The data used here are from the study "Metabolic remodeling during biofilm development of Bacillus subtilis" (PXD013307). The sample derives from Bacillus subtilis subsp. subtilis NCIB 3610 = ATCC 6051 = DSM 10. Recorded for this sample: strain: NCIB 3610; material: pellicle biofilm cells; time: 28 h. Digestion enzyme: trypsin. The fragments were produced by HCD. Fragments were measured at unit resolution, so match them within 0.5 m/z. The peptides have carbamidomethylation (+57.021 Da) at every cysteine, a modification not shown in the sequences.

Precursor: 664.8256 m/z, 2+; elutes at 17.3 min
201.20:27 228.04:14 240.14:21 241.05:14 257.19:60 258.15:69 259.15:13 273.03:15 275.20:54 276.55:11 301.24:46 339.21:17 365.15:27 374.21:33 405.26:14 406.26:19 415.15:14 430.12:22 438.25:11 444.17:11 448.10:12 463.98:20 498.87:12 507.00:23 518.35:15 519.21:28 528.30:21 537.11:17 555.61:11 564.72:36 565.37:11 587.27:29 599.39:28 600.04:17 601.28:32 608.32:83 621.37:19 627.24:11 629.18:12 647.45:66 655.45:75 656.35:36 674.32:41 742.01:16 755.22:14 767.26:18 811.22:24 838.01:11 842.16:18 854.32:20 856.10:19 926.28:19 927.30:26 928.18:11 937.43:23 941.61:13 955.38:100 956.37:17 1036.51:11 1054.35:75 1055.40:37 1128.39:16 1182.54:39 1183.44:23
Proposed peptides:
#1 LSDSDHSGGVVQK (confidence 99%)
Error: -0.1 ppm | Intensity explained: 47% | Backbone bonds with an ion: 9 of 12 | Measured neutral mass: 1327.637 Da
Fragment ions: b2 at 201.20, y2-H2O at 257.19, y2 at 275.20, y3 at 374.21, y8 2+ at 406.26, y9 2+ at 463.98, b5 at 518.35, y11 2+ at 564.72, y6 at 587.27, y12 2+ at 608.32, y7 at 674.32, y8 at 811.22, y9 at 926.28, b10-H2O at 937.43, b10 at 955.38, b10 iso1 at 956.37, b11-H2O at 1036.51, b11 at 1054.35, b11 iso1 at 1055.40, y11 at 1128.39, b12 at 1182.54, b12 iso1 at 1183.44